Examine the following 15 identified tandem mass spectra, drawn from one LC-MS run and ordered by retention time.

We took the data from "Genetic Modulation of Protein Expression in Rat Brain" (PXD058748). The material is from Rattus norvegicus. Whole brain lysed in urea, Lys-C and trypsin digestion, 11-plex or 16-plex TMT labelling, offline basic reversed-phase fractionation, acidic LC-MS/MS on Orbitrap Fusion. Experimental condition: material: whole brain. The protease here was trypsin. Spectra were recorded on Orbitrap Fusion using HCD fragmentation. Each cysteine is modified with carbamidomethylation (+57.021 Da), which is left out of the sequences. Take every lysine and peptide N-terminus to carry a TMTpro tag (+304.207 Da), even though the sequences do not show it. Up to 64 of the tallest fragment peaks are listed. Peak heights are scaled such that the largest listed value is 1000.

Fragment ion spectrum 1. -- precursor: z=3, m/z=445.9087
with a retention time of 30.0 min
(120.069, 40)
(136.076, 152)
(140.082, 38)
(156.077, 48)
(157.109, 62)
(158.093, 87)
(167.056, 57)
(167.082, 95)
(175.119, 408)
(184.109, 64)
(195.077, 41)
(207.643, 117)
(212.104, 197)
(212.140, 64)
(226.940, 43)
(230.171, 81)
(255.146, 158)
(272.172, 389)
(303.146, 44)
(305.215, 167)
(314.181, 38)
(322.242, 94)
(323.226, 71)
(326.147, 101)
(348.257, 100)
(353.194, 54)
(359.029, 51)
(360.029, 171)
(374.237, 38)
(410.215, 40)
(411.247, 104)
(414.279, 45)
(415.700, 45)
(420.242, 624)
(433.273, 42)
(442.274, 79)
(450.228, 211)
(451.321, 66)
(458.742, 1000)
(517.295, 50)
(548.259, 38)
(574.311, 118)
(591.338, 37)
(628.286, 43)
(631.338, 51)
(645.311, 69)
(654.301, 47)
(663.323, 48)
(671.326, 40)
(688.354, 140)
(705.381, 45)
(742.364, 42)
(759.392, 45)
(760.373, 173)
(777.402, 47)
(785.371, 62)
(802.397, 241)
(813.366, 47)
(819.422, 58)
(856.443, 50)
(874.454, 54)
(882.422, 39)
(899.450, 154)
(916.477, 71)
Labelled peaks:
y1	175.119
y2	272.172
y4	591.338
y5	705.381
y5^2	353.194
y6	819.422
y6^2	410.215
y7	916.477
y7^2	458.742
b1	420.242
b2	517.295
b3	631.338
y1-H2O	157.109
y1-NH3	158.093
y2-NH3	255.146
y3-NH3	411.247
y4-NH3	574.311
y5-NH3	688.354
y6-NH3	802.397
y7-NH3	899.450
y7-NH3^2	450.228
internal PN-CO	184.109
internal PN	212.104
internal PNN	326.147
internal NNYR	548.259
internal PNNYR	645.311
internal PNNYRP	742.364
Y immonium	136.076
intact tag	305.215
Best hit: DPNNYRPR
Est. probability: 0.99
Could also be: none found
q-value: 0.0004
Residues whose order the peaks leave open: Y5-R6

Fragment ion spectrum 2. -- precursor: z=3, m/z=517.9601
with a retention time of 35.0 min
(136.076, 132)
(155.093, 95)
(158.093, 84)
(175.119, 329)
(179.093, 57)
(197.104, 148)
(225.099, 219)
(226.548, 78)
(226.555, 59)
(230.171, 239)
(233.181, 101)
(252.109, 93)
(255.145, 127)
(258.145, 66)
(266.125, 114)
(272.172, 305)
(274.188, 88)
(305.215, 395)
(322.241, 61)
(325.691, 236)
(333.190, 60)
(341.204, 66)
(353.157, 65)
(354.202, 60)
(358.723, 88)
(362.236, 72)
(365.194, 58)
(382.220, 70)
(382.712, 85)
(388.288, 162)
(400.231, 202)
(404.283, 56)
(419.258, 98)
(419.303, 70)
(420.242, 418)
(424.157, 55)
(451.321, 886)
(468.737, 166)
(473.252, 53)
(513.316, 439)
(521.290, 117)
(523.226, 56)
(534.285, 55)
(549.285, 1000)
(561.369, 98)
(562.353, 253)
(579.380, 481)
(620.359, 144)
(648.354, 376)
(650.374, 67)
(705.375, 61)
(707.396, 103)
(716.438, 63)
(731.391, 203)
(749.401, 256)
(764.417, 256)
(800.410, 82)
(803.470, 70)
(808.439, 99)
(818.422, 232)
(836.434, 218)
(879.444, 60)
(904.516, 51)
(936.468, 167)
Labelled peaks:
y1	451.321
y2	579.380
y3	716.438
y3^2	358.723
y4	803.470
y5	904.516
b1	420.242
b2	549.285
b3	648.354
b4	749.401
b5	836.434
y2-H2O	561.369
y2-NH3	562.353
b4-H2O	731.391
b5-H2O	818.422
a2	521.290
a3	620.359
a5	808.439
internal SH-CO	197.104
internal SH	225.099
internal HQ	266.125
internal SHQ	353.157
intact tag	305.215
Best hit: DEVTSHQK
Est. probability: 0.99
Could also be: none found
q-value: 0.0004
Residues whose order the peaks leave open: none

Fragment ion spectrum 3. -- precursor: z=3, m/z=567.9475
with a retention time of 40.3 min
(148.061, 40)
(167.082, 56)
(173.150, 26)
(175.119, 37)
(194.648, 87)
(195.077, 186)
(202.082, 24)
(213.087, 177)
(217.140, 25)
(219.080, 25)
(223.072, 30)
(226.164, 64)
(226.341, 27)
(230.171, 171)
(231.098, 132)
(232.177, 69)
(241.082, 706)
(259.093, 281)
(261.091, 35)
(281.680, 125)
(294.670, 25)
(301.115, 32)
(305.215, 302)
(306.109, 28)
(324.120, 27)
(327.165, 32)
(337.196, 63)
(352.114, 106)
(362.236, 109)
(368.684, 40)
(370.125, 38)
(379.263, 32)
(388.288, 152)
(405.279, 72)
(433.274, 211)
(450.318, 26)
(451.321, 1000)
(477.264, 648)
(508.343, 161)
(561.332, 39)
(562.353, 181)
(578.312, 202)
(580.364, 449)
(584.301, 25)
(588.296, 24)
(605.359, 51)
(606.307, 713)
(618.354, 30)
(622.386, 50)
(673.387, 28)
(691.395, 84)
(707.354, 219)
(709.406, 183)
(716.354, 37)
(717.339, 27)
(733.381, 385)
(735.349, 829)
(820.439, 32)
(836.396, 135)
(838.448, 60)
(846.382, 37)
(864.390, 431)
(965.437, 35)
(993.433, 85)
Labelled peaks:
y1	451.321
y1^2	226.164
y2	580.364
y3	709.406
y4	838.448
b1	362.236
b2	477.264
b3	606.307
b4	735.349
b5	864.390
b6	993.433
y2-H2O	562.353
y2-H2O^2	281.680
y3-H2O	691.395
y4-H2O	820.439
b3-H2O	588.296
b4-H2O	717.339
b5-H2O	846.382
a3	578.312
a4	707.354
a5	836.396
a6	965.437
internal EE-CO	231.098
internal EE-H2O	241.082
internal EE	259.093
intact tag	305.215
Best hit: GDEEEEEEK
Est. probability: 0.99
Could also be: none found
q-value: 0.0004
Residues whose order the peaks leave open: none

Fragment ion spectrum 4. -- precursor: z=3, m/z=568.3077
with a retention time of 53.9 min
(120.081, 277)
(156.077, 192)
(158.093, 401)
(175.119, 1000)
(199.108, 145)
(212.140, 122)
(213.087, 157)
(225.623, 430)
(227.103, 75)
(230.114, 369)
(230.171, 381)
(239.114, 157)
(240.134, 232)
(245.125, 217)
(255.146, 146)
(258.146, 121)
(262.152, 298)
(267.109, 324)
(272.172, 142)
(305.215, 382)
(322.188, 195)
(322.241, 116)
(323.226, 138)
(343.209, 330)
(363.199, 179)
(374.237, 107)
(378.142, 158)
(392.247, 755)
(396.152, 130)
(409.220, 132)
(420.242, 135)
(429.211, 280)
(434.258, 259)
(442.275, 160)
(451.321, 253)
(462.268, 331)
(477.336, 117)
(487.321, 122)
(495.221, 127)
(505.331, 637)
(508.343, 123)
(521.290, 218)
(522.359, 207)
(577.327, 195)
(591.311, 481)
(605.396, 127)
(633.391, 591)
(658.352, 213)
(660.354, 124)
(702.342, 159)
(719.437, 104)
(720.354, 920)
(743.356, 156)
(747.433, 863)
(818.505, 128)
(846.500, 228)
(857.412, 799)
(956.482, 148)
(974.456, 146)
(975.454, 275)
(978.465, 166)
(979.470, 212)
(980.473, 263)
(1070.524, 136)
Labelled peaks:
y1	175.119
y2	262.152
y3	363.199
y4	462.268
y5	591.311
y6	720.354
y7	857.412
y7^2	429.211
y8	956.482
y9	1070.524
b1	392.247
b2	505.331
b3	633.391
b4	747.433
b5	846.500
y1-NH3	158.093
y2-NH3	245.125
y6-H2O	702.342
b2-H2O	487.321
a2	477.336
a3	605.396
a4	719.437
a5	818.505
internal HE-CO	239.114
internal HE	267.109
internal HEE-H2O	378.142
internal HEE	396.152
internal VHEE	495.221
intact tag	305.215
Best hit: SLQNVHEEVTSR
Est. probability: 0.99
Could also be: none found
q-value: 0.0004
Residues whose order the peaks leave open: none

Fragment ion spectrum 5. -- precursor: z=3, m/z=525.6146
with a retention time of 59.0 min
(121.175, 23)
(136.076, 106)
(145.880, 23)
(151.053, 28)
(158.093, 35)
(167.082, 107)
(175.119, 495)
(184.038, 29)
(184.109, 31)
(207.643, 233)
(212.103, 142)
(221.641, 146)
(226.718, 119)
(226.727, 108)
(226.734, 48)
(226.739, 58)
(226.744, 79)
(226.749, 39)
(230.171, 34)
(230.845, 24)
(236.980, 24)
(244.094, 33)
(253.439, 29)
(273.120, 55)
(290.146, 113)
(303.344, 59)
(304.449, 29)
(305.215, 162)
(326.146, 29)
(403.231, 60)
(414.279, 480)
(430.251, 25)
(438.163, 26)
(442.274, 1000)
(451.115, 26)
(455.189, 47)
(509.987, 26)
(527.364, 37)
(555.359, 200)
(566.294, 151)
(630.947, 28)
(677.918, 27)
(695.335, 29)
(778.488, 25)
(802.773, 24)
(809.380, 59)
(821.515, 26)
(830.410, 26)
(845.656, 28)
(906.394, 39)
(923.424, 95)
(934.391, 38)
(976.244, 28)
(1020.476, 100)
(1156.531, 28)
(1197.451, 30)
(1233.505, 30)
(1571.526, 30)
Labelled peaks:
y1	175.119
y2	290.146
y3	403.231
y4	566.294
y5	695.335
y6	809.380
y7	923.424
y8	1020.476
b1	442.274
b1^2	221.641
b2	555.359
y1-NH3	158.093
y2-NH3	273.120
y7-NH3	906.394
a1	414.279
a2	527.364
internal PN-CO	184.109
internal PN	212.103
internal NE	244.094
internal PNN	326.146
internal PNNE	455.189
Y immonium	136.076
intact tag	305.215
Best hit: HLPNNEYIDR
Est. probability: 0.99
Could also be: none found
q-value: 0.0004
Residues whose order the peaks leave open: none

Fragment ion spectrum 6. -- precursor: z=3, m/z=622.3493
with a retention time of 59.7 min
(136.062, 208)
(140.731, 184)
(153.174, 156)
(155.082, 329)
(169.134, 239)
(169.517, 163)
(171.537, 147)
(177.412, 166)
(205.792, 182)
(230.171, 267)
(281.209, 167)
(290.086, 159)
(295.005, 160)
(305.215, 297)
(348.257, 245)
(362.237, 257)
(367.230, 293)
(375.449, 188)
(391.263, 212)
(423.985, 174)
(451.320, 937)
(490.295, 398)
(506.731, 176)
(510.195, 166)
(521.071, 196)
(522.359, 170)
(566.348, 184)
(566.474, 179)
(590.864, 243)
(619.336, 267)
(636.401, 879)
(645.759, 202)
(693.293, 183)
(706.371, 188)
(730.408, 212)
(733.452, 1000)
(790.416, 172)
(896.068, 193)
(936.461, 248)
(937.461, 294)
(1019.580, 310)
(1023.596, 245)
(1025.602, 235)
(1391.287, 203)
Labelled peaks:
y1	451.320
y3	636.401
y4	733.452
y4^2	367.230
b1	362.237
b2	490.295
b3	619.336
b4	706.371
b6	936.461
intact tag	305.215
b6 M+1	937.461
Best hit: GQESTEPVPGQK
Est. probability: 0.99
Could also be: none found
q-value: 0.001
Residues whose order the peaks leave open: T5-E6, P7-V8, G10-Q11

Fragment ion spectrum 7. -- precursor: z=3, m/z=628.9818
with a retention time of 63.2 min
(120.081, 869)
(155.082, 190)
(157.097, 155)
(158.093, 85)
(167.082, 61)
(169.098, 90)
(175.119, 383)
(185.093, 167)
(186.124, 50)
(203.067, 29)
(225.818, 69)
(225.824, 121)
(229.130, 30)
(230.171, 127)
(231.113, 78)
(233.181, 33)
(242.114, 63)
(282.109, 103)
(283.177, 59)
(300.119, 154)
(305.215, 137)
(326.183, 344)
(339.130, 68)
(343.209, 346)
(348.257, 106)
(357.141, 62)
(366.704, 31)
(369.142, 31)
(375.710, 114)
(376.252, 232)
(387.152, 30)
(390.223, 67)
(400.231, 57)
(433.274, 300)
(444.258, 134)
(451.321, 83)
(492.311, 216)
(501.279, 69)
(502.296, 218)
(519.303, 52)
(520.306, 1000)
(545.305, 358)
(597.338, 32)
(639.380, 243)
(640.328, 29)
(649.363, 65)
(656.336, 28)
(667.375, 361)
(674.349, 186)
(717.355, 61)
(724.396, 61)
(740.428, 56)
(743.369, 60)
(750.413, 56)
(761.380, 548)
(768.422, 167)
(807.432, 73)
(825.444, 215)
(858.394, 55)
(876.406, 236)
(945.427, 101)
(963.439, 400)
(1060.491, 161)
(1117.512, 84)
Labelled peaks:
y1	175.119
y3	343.209
y4	444.258
y5	545.305
y6	674.349
y7	761.380
y8	876.406
y9	963.439
y10	1060.491
y11	1117.512
b1	376.252
b2	433.274
b3	520.306
b4	667.375
b5	768.422
b6	825.444
y1-NH3	158.093
y2-NH3	229.130
y3-NH3	326.183
y6-H2O	656.336
y7-H2O	743.369
y8-H2O	858.394
y9-H2O	945.427
b3-H2O	502.296
b4-H2O	649.363
b5-H2O	750.413
b6-H2O	807.432
a1	348.257
a3	492.311
a4	639.380
a5	740.428
internal GP	155.082
internal PS-CO	157.097
internal PS-H2O	167.082
internal PA	169.098
internal PS	185.093
internal SD	203.067
internal GPS	242.114
internal PSD-H2O	282.109
internal PSD	300.119
internal GPSD	357.141
internal PSDS	387.152
F immonium	120.081
intact tag	305.215
Best hit: AGSFTGPSDSETTPAR
Est. probability: 0.99
Could also be: none found
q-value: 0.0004
Residues whose order the peaks leave open: P14-A15

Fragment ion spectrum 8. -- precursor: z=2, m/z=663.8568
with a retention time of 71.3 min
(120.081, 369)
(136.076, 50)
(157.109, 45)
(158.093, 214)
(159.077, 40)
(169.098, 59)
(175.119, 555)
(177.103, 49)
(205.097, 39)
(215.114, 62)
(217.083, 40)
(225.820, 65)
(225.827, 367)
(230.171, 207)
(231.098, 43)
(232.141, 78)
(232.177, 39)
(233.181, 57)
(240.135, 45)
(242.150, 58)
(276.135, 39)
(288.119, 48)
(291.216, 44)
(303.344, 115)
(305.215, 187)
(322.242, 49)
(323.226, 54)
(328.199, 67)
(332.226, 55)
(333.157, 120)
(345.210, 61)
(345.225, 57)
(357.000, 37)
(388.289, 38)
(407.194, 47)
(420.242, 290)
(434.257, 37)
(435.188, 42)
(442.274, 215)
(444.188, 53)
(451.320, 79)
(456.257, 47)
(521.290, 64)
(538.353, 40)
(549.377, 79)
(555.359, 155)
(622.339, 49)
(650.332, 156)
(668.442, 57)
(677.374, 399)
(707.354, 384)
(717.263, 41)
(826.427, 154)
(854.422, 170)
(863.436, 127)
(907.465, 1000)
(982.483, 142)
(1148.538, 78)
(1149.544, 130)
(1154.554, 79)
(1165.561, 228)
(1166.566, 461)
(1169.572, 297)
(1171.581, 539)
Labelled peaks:
y1	175.119
y2	232.141
y3	345.225
y6	677.374
y8	907.465
b1	420.242
b2	521.290
b3	650.332
b4	707.354
b5	854.422
b6	982.483
y1-H2O	157.109
y1-NH3	158.093
y2-NH3	215.114
y3-NH3	328.199
y4-NH3	456.257
a3	622.339
a5	826.427
internal GF-CO	177.103
internal GF	205.097
internal TE	231.098
internal QI	242.150
internal FQ	276.135
internal TEG	288.119
internal GFQ	333.157
internal TEGF	435.188
F immonium	120.081
intact tag	305.215
Best hit: DTEGFQIGR
Est. probability: 0.99
Could also be: none found
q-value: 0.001
Residues whose order the peaks leave open: none

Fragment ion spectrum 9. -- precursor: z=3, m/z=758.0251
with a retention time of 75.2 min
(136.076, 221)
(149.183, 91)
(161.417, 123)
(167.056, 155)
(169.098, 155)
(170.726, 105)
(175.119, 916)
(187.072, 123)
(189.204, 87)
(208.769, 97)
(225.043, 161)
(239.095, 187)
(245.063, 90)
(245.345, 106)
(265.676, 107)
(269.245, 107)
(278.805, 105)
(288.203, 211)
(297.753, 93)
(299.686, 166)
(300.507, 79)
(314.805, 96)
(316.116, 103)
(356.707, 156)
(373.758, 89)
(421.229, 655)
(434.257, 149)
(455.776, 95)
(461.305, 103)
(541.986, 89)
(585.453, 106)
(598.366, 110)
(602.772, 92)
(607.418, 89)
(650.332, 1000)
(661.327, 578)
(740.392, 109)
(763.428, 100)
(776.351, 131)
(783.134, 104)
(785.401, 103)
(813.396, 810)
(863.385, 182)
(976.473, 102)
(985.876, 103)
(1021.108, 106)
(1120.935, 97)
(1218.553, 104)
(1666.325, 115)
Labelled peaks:
y1	175.119
y6	661.327
y7	776.351
y8	863.385
y9	976.473
b1	434.257
b3	650.332
b4	813.396
a4	785.401
internal PA	169.098
internal GE	187.072
internal GEE	316.116
Y immonium	136.076
Best hit: ETDYPAGEELSDSGQVDR
Est. probability: 0.90
Could also be: none found
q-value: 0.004
Residues whose order the peaks leave open: T2-D3, P5-E9, S13-D17

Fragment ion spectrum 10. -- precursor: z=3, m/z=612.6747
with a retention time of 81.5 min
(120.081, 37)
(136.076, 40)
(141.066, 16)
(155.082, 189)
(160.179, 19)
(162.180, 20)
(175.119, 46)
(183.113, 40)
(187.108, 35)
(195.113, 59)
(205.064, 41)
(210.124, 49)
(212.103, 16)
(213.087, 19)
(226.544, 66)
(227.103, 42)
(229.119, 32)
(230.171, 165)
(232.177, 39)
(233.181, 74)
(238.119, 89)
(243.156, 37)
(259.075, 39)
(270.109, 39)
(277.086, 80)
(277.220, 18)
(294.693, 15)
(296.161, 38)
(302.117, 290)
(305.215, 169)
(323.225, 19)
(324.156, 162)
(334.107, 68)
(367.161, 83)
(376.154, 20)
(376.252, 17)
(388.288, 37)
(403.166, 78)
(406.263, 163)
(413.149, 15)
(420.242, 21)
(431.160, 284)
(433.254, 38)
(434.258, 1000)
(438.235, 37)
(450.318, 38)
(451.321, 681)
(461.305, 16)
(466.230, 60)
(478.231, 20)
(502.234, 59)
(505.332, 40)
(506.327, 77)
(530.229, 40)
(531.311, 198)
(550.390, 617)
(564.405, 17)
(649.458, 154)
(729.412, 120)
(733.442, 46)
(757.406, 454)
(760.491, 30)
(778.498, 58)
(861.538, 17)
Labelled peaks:
y1	451.321
y2	550.390
y3	649.458
y4	778.498
b1	434.258
b2	531.311
b4	757.406
y4-H2O	760.491
y5-CH4SO	861.538
a1	406.263
a4	729.412
internal PG	155.082
internal PP	195.113
internal GM(ox)	205.064
internal PE	227.103
internal EV	229.119
internal M(ox)E-H2O	259.075
internal M(ox)E	277.086
internal PGM(ox)	302.117
internal PPE	324.156
internal GM(ox)E	334.107
internal M(ox)EV	376.154
internal EPGM(ox)	431.160
internal PPEPG	478.231
internal PGM(ox)EV	530.229
intact tag	305.215
Best hit: EPPEPGM(ox)EVVK
Est. probability: 0.98
Could also be: none found
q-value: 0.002
Residues whose order the peaks leave open: P3-E4, P5-M7

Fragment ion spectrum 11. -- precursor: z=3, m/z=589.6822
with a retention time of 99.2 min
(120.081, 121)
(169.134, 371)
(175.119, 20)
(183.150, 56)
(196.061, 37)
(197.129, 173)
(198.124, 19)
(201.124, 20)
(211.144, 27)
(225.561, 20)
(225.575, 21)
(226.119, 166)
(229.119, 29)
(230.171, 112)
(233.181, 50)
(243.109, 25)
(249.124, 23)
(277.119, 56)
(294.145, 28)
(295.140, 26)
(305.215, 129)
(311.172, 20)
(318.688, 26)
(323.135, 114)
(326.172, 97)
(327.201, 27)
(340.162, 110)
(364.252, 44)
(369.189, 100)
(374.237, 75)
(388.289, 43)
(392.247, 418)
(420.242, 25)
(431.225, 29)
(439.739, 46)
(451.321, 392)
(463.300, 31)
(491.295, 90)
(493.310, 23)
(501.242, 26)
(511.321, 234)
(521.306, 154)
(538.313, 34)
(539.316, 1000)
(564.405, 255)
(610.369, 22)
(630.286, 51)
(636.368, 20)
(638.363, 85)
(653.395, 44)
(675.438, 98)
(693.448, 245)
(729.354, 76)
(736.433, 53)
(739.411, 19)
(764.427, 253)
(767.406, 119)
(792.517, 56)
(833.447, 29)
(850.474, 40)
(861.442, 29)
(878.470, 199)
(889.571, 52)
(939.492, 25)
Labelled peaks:
y1	451.321
y2	564.405
y3	693.448
y4	792.517
y5	889.571
b1	392.247
b2	539.316
b3	636.368
b4	764.427
b5	878.470
y3-H2O	675.438
b2-H2O	521.306
b5-NH3	861.442
a1	364.252
a2	511.321
a4	736.433
a5	850.474
internal PV-CO	169.134
internal PV	197.129
internal PQ-CO	198.124
internal VE-CO	201.124
internal PQ	226.119
internal VE	229.119
internal QN	243.109
internal NPV	311.172
internal PVE	326.172
internal PQN	340.162
F immonium	120.081
intact tag	305.215
Best hit: SFPQNPVELK
Est. probability: 0.99
Could also be: none found
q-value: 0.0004
Residues whose order the peaks leave open: none

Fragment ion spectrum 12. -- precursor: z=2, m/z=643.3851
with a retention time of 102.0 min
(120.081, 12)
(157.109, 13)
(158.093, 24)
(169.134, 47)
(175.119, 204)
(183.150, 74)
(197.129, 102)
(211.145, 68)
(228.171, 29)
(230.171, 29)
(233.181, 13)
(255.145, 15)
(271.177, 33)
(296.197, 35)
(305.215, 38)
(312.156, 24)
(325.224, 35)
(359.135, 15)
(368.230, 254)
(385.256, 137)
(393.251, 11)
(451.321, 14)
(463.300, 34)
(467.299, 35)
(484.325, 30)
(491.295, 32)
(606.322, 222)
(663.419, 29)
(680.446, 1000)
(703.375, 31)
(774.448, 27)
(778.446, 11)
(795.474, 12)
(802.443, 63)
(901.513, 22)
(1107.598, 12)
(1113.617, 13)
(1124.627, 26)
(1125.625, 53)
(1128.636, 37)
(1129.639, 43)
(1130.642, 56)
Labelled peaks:
y1	175.119
y3	385.256
y4	484.325
y6	680.446
y7	795.474
b1	491.295
b2	606.322
b3	703.375
b4	802.443
b5	901.513
y1-H2O	157.109
y1-NH3	158.093
y2-NH3	271.177
y3-NH3	368.230
y4-NH3	467.299
y6-NH3	663.419
y7-NH3	778.446
a1	463.300
a4	774.448
internal PV-CO	169.134
internal PL-CO	183.150
internal PV	197.129
internal PL	211.145
internal PVV	296.197
internal DPV	312.156
internal PVVP	393.251
intact tag	305.215
Best hit: WDPVVPLR
Est. probability: 0.99
Could also be: none found
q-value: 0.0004
Residues whose order the peaks leave open: P6-L7

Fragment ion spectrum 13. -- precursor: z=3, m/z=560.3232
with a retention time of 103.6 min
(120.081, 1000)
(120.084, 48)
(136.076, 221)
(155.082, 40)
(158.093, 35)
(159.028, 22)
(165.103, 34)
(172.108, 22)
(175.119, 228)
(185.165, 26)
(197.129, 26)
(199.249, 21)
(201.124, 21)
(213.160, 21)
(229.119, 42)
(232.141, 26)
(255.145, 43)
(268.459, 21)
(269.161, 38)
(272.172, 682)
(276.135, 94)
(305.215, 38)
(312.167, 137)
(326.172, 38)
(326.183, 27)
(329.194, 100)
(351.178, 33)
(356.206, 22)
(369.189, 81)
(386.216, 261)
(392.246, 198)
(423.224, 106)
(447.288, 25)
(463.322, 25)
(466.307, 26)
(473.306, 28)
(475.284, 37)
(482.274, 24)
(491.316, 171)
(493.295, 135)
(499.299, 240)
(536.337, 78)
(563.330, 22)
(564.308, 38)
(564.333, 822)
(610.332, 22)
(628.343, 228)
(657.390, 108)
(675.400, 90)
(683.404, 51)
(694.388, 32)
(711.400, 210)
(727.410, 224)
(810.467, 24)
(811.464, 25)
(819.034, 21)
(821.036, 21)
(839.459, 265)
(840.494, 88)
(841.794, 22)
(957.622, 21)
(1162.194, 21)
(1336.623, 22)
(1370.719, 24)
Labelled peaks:
y1	175.119
y2	232.141
y3	329.194
y3^2	165.103
y4	386.216
y5	499.299
y6	628.343
y7	727.410
y8	840.494
b1	392.246
b2	493.295
b3	564.333
b4	711.400
b5	839.459
y1-NH3	158.093
y3-NH3	312.167
y4-NH3	369.189
y5-NH3	482.274
y6-H2O	610.332
b2-H2O	475.284
a3	536.337
a4	683.404
a5	811.464
internal GP	155.082
internal LV-CO	185.165
internal VE-CO	201.124
internal LV	213.160
internal VE	229.119
internal FQ	276.135
F immonium	120.081
intact tag	305.215
Best hit: STAFQLVELGPGR
Est. probability: 0.99
Could also be: none found
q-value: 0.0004
Residues whose order the peaks leave open: none

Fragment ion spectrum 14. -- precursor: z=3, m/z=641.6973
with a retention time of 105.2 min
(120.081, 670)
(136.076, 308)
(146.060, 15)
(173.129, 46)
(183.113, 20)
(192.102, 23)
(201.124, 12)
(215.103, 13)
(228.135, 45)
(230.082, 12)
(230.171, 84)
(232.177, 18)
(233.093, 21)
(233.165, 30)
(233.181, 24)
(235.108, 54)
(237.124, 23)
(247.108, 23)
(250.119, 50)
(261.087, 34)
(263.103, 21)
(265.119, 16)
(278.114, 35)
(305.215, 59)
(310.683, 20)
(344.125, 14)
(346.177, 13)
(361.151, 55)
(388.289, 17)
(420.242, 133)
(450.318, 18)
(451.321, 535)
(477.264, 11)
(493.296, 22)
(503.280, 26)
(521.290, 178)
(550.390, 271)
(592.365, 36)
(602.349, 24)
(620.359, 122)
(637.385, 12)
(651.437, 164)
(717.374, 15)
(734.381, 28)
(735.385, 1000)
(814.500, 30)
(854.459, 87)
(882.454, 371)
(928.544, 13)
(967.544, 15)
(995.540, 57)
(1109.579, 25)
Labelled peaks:
y1	451.321
y2	550.390
y3	651.437
y4	814.500
y5	928.544
b1	420.242
b2	521.290
b3	620.359
b4	735.385
b5	882.454
b6	995.540
b7	1109.579
b2-H2O	503.280
b3-H2O	602.349
b4-H2O	717.374
a2	493.296
a3	592.365
a5	854.459
a6	967.544
internal TV-CO	173.129
internal TV-H2O	183.113
internal TV	201.124
internal VD	215.103
internal LN	228.135
internal DF-CO	235.108
internal YT-CO	237.124
internal YT-H2O	247.108
internal NY-CO	250.119
internal DF	263.103
internal YT	265.119
internal NY	278.114
F immonium	120.081
Y immonium	136.076
intact tag	305.215
Best hit: DTVDFLNYTVK
Est. probability: 0.99
Could also be: none found
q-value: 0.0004
Residues whose order the peaks leave open: none

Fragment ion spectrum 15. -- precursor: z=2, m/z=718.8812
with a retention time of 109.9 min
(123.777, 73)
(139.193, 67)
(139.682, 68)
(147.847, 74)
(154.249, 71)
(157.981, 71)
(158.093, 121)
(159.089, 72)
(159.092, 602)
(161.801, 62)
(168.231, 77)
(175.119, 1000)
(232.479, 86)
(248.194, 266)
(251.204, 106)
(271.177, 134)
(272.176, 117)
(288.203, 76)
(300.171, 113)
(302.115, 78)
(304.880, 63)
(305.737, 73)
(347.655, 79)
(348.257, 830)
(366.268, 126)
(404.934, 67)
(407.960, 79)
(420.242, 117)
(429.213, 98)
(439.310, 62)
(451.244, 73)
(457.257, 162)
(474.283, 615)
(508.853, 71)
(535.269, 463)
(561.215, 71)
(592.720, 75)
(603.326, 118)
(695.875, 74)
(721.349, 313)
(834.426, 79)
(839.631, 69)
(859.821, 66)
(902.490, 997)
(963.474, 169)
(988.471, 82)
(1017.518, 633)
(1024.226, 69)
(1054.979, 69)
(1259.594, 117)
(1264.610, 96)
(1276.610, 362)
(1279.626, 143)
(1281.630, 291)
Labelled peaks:
y1	175.119
y2	288.203
y3	474.283
y4	603.326
y6	902.490
y7	1017.518
b1	420.242
b2	535.269
b3	721.349
b4	834.426
b5	963.474
y1-NH3	158.093
y2-NH3	271.177
y3-NH3	457.257
internal WL-CO	272.176
internal WL	300.171
internal DW	302.115
internal WLE	429.213
W immonium	159.092
Best hit: DDWLEWLR
Est. probability: 0.99
Could also be: none found
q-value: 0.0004
Residues whose order the peaks leave open: none